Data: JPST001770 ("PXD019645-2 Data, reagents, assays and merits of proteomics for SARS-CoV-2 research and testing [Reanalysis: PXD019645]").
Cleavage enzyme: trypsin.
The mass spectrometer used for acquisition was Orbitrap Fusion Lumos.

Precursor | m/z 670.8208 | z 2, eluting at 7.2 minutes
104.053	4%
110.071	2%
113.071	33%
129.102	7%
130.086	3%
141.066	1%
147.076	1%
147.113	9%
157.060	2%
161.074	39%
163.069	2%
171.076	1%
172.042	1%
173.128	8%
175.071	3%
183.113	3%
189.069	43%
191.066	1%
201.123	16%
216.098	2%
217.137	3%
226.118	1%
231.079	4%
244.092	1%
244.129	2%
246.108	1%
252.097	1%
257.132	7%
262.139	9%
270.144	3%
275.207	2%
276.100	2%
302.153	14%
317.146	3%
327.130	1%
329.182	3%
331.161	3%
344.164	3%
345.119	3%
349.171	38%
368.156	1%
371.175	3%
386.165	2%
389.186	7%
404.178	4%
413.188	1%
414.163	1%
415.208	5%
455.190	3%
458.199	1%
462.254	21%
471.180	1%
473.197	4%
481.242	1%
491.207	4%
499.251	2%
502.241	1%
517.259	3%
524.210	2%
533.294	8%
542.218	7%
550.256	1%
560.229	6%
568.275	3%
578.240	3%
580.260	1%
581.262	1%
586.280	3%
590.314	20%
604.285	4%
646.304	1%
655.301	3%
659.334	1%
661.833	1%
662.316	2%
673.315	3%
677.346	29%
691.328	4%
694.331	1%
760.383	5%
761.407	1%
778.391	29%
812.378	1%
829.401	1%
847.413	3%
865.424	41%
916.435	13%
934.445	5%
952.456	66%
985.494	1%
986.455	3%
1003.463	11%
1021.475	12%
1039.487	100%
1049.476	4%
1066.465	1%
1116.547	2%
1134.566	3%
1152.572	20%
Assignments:
1039.487 y11
952.456 y10
189.069 b2
865.424 y9
161.074 a2
349.171 y3
778.391 y8
677.346 y7
462.254 y4
1152.572 y12
590.314 y6
201.123 internal LS
302.153 b3
1021.475 y11-H2O
262.139 y2
147.113 y1
173.128 internal LS-CO
533.294 y5
389.186 b4
129.102 y1-H2O
934.445 y10-H2O
760.383 y8-H2O
104.053 immonium M
568.275 y12-NH3^2
317.146 internal TSGA
1134.566 y12-H2O
847.413 y9-H2O
183.113 internal LS-H2O
329.182 internal SGAI
130.086 y1-NH3
175.071 internal SS
371.175 b4-H2O
331.161 y3-H2O
157.060 internal SS-H2O
216.098 internal SGA
244.129 y2-H2O
147.076 internal SS-CO
246.108 internal TSG
659.334 y7-H2O
Possible peptides:
  GMLSSSTSGAISDK - 99%
Mods: none
Elemental formula: C53H93N15O23S
Calculated monoisotopic mass: 1339.6289 Da
Error: -1.4 ppm
Matched intensity: 76%
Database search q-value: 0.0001
Order taken from the database: G1-M2